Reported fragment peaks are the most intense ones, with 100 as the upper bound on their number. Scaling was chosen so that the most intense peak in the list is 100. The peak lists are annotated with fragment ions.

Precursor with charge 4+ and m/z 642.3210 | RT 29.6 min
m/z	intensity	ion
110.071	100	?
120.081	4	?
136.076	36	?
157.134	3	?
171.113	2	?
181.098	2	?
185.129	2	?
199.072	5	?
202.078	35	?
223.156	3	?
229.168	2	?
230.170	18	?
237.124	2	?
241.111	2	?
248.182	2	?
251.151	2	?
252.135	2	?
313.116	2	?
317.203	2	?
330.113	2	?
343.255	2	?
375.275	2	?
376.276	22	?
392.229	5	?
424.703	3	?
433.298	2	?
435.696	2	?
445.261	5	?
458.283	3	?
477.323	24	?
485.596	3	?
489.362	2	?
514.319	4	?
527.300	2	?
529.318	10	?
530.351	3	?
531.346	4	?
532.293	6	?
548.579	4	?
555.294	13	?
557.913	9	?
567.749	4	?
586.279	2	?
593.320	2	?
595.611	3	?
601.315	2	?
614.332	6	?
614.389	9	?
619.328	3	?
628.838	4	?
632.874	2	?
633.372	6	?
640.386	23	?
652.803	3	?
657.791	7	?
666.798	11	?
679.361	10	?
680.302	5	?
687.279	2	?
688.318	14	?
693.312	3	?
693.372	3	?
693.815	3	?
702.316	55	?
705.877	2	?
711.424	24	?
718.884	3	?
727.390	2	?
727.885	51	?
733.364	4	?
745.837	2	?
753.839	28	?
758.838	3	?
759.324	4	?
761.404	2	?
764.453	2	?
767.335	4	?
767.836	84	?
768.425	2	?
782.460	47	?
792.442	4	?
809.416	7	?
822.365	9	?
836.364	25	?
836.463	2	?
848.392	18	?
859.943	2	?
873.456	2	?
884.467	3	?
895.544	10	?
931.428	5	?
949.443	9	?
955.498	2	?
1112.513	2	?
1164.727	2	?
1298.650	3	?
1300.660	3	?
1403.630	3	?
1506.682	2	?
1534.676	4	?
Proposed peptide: unknown
Measured neutral mass: 2565.255 Da

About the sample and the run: Origin (species): Chryseobacterium sp. P567. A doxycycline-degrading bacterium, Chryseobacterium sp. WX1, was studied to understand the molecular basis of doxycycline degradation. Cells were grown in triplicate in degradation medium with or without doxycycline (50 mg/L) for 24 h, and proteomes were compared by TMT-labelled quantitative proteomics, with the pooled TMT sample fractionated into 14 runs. Experimental condition: strain: WX1; material: cells; time: 24 h; medium: doxycycline degradation medium. Digestion was done with trypsin. Spectra were recorded on Orbitrap Exploris 480 using HCD fragmentation.